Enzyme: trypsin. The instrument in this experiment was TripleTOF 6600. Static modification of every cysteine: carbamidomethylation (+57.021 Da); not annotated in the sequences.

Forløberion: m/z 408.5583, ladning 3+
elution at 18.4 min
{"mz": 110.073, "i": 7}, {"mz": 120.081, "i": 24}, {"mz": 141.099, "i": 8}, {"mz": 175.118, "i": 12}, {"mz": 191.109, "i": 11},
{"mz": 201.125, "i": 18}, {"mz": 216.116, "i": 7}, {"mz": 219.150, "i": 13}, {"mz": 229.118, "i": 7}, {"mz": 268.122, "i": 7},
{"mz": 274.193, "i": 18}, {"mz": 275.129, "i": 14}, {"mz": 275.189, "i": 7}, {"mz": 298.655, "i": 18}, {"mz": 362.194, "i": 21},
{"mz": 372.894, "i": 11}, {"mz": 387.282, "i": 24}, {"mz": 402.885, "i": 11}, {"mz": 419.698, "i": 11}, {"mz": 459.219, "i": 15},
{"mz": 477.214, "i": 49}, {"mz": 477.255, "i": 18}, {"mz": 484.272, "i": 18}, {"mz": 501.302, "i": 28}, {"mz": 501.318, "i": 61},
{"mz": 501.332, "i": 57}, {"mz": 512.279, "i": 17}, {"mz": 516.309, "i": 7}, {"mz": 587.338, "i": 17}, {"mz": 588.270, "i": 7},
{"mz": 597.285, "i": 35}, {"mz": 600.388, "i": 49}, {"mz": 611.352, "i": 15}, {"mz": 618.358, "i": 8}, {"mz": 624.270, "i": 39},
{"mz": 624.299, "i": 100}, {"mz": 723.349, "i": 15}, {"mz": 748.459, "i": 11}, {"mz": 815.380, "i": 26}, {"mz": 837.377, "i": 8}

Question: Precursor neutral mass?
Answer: 1222.653 Da; that is (m/z − 1.00728) times 3.

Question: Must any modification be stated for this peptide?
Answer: No.

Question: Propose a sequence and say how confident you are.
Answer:
1. HHTTFVNIVR (0.99)

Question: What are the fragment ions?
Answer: 110.073 imm. H, 120.081 imm. F, 175.118 y1, 274.193 y2, 275.129 b2, 362.194 b6^2, 387.282 y3, 402.885 precursor-NH3^3, 459.219 b4-H2O, 477.214 b4, 484.272 y4-NH3, 501.318 y4, 600.388 y5, 624.299 b5, 723.349 b6, 837.377 b7

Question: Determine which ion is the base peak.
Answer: m/z 624.299 represents b5, namely the first 5 residues (HHTTF), charge 1+.